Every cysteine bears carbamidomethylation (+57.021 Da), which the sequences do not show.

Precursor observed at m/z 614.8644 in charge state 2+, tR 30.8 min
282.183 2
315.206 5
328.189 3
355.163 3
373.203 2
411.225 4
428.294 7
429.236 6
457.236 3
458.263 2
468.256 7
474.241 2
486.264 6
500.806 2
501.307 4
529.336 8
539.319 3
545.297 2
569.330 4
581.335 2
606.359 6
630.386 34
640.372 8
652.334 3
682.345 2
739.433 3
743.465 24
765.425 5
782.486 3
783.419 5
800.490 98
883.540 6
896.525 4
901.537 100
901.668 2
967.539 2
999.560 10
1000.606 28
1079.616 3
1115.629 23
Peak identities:
m/z 315.206: y3 +APK
m/z 428.294: y4 +I
m/z 529.336: y5 +T
m/z 630.386: y6 +T
m/z 743.465: y7 +L
m/z 800.490: y8 +G
m/z 901.537: y9 +T
m/z 1000.606: y10 +V
m/z 500.806: y10^2
m/z 1115.629: y11 +N(deam)
m/z 328.189: b3 +LN(deam)V
m/z 429.236: b4 +T
m/z 486.264: b5 +G
m/z 782.486: y8-18
m/z 883.540: y9-18
m/z 411.225: b4-18
m/z 581.335: b6-18
m/z 783.419: b8-18
m/z 896.525: b9-18
m/z 967.539: b10-18
m/z 458.263: a5
m/z 606.359: parent-17^2
m/z 282.183: internal IAP
Putative IDs:
* LN(deam)VTGLTTIAPK	0.99
Formula: C55H97N13O18; Error: +5.5 ppm; Cleavages seen: 9 of 11; Measured neutral mass: 1227.714 Da

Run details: Sampled organism(s): Phytophthora nicotianae. Conditions of this sample: material: zoospore flagella membrane fraction; time: zoospore stage; medium: V8 liquid medium, then 2% water agar for 7 days, zoospores released in water; extract: membrane-enriched (Mem-PER), SDS-PAGE gel band in-gel tryptic digest. The digesting enzyme was trypsin. Acquired on timsTOF Pro.